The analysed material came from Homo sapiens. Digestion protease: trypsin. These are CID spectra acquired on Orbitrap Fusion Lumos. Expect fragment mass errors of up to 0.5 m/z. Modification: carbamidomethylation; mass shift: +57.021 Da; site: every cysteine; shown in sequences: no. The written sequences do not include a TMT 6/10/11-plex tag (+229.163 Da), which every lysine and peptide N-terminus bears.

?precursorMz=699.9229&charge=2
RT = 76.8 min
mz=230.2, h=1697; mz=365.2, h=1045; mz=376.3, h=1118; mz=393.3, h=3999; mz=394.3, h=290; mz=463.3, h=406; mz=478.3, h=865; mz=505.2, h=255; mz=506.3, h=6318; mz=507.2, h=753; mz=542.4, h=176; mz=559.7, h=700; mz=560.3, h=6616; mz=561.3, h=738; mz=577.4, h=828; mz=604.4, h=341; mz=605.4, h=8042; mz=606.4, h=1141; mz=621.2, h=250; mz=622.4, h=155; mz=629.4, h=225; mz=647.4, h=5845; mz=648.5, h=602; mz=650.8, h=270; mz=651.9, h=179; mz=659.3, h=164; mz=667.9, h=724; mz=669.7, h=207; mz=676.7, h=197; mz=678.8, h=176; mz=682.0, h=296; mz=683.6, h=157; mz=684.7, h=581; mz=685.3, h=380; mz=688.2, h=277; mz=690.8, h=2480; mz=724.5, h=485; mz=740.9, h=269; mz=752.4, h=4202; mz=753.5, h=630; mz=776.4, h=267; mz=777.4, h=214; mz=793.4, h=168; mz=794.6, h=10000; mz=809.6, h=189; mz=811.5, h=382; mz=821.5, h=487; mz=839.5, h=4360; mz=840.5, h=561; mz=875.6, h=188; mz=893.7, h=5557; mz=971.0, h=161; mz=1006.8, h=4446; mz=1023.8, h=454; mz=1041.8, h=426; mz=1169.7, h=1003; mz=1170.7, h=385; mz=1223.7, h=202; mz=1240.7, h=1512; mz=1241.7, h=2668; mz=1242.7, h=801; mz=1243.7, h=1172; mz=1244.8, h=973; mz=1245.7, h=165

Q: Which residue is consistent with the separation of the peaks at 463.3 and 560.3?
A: The match is proline (P): gap 97.0, residue mass 97.1.

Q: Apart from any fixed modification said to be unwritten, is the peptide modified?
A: No reportable modification.

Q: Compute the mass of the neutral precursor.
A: It comes to 1397.831 Da, via (m/z − 1.00728) × 2.

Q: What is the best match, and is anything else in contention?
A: YLVFSPSK (confidence 99%)

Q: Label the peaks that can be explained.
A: y5 794.6 | b3 605.4 | y3 560.3 | b2 506.3 | y4 647.4 | y6 893.7 | y7 1006.8 | b5 839.5 | b4 752.4 | b1 393.3 | p-18^2+ 690.8 | b3 isotope 606.4 | y1 376.3 | a1 365.2 | a2 478.3 | a3 577.4 | b2 isotope 507.2 | y3 isotope 561.3 | b4 isotope 753.5 | y4 isotope 648.5 | b5 isotope 840.5 | b5-18 821.5 | a4 724.5 | y2 463.3 | a5 811.5 | b1 isotope 394.3 | y5-18 776.4 | y4-18 629.4

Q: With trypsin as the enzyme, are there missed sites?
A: None were missed.

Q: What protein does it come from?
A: Alpha-2-macroglobulin (A2M, P01023), residues 449 to 456.

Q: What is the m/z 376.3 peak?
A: The ion y1 accounts for m/z 376.3: the last residue (K), charge 1+.

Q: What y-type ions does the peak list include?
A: y1, y2, y3, y4, y5, y6 and y7.